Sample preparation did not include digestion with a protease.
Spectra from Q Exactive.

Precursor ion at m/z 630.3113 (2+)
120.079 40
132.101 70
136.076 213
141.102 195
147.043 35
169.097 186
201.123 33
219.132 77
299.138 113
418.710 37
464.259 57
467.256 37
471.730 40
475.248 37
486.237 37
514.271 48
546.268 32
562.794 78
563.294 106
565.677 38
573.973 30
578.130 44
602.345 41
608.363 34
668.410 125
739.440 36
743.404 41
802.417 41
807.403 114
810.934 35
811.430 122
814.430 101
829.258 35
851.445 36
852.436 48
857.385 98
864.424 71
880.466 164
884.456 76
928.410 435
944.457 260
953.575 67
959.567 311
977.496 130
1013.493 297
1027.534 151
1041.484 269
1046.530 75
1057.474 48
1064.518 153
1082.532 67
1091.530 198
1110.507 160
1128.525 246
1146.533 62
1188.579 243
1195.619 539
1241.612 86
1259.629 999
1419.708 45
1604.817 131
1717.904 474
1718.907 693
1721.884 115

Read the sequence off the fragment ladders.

Charge 2+ and m/z 630.3113 put the neutral mass of the precursor at 1258.608 Da.

With water plus a proton (19.018) as the starting point, the y ladder from the C-terminus reads:
y1 132.101: +113.083 = L/I
y2 219.132: +87.031 = S
y? 807.403: +588.271 = an unread stretch
y? 944.457: +137.054 = H
y? 1091.530: +147.073 = F
y? 1188.579: +97.049 = P
Taking the last y ion from MH+ leaves 71.04 = A

b series, read from the N-terminus, starting from a proton (1.007):
b2 169.097: +168.090 = a mass that would fit A + P
b? 928.410: +759.313 = an unread stretch
b? 1041.484: +113.074 = L/I
b? 1128.525: +87.041 = S
From the last b ion up to MH+ less water: 113.08 = L/I

Between the cleavages of b 928.410 and y 807.403, by the precursor mass: 475.19 = an unread stretch

Reading, N- to C-terminus: APFH{475.19}LSL (unresolved stretches are given as masses). L = Leu or Ile.

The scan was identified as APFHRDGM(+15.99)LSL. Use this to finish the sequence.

475.19: RDGM(+15.99), 475.185 by calculation
Its calculated mass is 1258.613 Da, and the precursor gives 1258.608.

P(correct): 0.99
Matched peaks:
928.410 b8
1013.493 a9
1041.484 b9
944.457 y8
1128.525 b10
1188.579 y10
1091.530 y9
141.102 a2
169.097 b2
880.466 y8-CH4SO
1110.507 b10-H2O
1027.534 y9-CH4SO
977.496 b9-CH4SO
807.403 y7
219.132 y2
132.101 y1
514.271 y9-CH4SO^2
743.404 y7-CH4SO
120.079 immonium F
201.123 y2-H2O
546.268 y9^2